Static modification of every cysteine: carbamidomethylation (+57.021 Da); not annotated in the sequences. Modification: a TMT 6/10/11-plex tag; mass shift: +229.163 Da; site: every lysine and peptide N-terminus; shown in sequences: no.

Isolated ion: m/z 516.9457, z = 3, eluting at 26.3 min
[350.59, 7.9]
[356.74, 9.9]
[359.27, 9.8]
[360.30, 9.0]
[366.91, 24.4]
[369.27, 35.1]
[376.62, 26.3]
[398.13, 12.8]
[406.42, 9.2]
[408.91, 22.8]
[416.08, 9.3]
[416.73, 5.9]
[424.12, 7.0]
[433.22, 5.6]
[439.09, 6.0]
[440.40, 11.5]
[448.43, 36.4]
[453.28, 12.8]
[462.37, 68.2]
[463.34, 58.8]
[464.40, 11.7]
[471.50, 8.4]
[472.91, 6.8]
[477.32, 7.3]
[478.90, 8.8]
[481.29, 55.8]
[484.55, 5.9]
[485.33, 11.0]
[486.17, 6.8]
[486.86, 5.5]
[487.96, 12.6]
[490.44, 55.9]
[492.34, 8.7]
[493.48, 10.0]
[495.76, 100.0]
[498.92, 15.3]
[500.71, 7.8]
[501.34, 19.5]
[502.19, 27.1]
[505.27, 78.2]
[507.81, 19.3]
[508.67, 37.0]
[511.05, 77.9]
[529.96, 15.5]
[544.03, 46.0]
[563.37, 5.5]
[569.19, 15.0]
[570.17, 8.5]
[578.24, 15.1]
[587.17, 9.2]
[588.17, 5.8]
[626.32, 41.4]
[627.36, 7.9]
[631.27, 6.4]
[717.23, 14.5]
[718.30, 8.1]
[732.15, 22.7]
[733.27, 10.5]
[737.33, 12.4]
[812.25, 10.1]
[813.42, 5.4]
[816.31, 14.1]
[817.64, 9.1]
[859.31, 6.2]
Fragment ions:
626.32 y3 +YSK
812.25 y4 +W
471.50 y5++ +E
563.37 y7++ +SP
424.12 b2 +GH
737.33 b5 +SPE
369.27 b5++
462.37 b6++ +W
544.03 b7++ +Y
587.17 b8++ +S
359.27 y1-NH3
627.36 y3 M+1
813.42 y4 M+1
ID: GHSPEWYSK
Confidence: secure, 99%
Mods: only the fixed ones | Calculated monoisotopic mass: 1547.8138 Da | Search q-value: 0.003 | Source protein: StAR-related lipid transfer protein 13 (STARD13, Q9Y3M8) | Protein positions: 1076-1084 | Protein's organism: Homo sapiens | Observed mass: 1547.815 Da | Order not fixed by the main ion series: G1-H2, S3-P4

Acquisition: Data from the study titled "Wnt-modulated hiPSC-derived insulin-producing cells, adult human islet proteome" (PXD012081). Organism of origin: Homo sapiens. Conditions of this sample: run type: fraction series; material: hiPSC-derived pancreatic endocrine cells and adult pancreatic islets (mixed in TMT pool); extract: basic pH reversed-phase peptide fraction. Cleavage enzyme: trypsin. Data were collected with CID fragmentation on Orbitrap Fusion. Low-resolution MS/MS; allow 0.5 m/z on fragment masses.